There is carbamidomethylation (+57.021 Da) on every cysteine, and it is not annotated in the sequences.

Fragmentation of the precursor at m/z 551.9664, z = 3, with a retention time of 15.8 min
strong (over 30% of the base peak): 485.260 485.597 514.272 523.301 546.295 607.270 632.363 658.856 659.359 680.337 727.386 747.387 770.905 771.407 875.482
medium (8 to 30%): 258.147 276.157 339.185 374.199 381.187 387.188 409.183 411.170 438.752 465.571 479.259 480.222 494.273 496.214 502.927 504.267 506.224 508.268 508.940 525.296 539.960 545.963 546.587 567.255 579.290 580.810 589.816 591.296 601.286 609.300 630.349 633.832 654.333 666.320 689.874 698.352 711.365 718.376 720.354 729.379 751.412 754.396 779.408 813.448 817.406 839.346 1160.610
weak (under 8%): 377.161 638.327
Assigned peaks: 276.157 is y2 +EK; 504.267 is y4 +VE; 632.363 is y5 +K; 747.387 is y6 +D; 374.199 is y6²⁺; 875.482 is y7 +K; 523.301 is y9²⁺ +AV; 1160.610 is y10 +D; 580.810 is y10²⁺; 630.349 is y11²⁺ +V; 658.856 is y12²⁺ +G; 727.386 is y13²⁺ +H; 485.260 is y13³⁺; 770.905 is y14²⁺ +S; 514.272 is y14³⁺; 494.273 is b5; 609.300 is b6 +D; 680.337 is b7 +A; 779.408 is b8 +V; 689.874 is b13²⁺; 754.396 is b14²⁺ +E; 258.147 is y2-H2O; 387.188 is y3-H2O; 729.379 is y6-H2O; 718.376 is y13-H2O²⁺; 591.296 is b6-H2O; 751.412 is a8; 545.963 is precursor-H2O³⁺; 546.295 is precursor-NH3³⁺; 381.187 is internal SHGV; 409.183 is internal HGVD; 485.597 is y13³⁺ isotope; 659.359 is y12²⁺ isotope; 771.407 is y14²⁺ isotope
ID: ISHGVDAVKDKVEEK - 99%
Theoretical neutral mass: 1652.8733 Da
Precursor error: +2.4 ppm
Share of listed intensity explained: 75%
Bond coverage: 13 of 14
Protein match: Uncharacterized protein (EDS130_LOCUS9832, A0A814W8G8)
Order not shown by the fragments: V12-E13

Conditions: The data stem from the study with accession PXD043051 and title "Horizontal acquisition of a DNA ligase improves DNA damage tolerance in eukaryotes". The sample was prepared from Adineta vaga. The sample: material: whole animal soluble protein extract. Digest: trypsin. MS instrument: timsTOF Pro.